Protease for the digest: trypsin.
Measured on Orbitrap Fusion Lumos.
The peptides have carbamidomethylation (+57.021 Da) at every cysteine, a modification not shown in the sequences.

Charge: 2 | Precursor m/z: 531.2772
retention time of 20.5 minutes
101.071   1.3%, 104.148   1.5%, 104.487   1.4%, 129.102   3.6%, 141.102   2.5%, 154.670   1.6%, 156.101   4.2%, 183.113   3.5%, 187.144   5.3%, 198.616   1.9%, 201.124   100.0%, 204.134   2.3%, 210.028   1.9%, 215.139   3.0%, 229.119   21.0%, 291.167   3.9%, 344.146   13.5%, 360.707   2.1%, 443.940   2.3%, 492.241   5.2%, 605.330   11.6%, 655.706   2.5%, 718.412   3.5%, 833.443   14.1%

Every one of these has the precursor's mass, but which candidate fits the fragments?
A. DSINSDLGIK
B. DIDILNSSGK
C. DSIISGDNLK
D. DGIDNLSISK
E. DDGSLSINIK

B

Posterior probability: 99%
Annotated peaks: 129.102 (y1-H2O) | 201.124 (a2) | 204.134 (y2) | 229.119 (b2) | 291.167 (y3) | 344.146 (b3) | 492.241 (y5) | 605.330 (y6) | 718.412 (y7) | 833.443 (y8)